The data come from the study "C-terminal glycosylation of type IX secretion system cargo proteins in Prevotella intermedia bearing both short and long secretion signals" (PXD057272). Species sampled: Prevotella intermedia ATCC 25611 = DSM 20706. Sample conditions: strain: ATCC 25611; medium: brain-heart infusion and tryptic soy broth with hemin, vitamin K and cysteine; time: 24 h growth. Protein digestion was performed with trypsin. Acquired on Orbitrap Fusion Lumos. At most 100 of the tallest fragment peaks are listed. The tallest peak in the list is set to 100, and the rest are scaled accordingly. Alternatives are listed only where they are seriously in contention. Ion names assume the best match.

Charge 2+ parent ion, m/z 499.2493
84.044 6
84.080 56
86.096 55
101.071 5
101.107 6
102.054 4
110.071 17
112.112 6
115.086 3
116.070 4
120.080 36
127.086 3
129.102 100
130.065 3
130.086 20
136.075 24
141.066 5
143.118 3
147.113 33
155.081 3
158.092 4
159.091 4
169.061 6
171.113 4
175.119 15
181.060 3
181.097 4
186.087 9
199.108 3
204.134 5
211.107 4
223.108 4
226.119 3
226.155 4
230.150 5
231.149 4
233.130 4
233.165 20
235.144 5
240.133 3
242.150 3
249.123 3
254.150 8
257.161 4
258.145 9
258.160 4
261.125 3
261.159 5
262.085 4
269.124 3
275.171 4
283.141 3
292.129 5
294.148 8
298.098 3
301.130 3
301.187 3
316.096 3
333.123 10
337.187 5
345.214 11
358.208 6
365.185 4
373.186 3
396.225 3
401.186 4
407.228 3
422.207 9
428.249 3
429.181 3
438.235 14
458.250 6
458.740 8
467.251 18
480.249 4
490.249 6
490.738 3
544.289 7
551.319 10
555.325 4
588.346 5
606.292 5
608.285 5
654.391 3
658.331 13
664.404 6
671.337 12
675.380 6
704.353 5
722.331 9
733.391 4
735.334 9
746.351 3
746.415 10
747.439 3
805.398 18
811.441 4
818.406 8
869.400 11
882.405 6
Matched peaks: 84.080 (immonium K-NH3) | 101.107 (a1) | 120.080 (immonium F) | 129.102 (y1-H2O) | 130.086 (y1-NH3) | 147.113 (y1) | 159.091 (immonium W) | 230.150 (y2-CH4SO) | 258.160 (b2-H2O) | 294.148 (y2) | 301.187 (y3-CH4SO) | 358.208 (y4-CH4SO) | 365.185 (y3) | 373.186 (b3-NH3) | 422.207 (y4) | 467.251 (p-CH4SO++) | 490.249 (p-H2O++) | 490.738 (p-NH3++) | 544.289 (y5-CH4SO) | 608.285 (y5) | 658.331 (y6-CH4SO) | 704.353 (b6) | 722.331 (y6) | 805.398 (y7-CH4SO) | 869.400 (y7)
Suggested sequence: KFNWGAM(ox)K, firm
Elemental formula: C46H68N12O11S
Calculated mass: 996.4851 Da
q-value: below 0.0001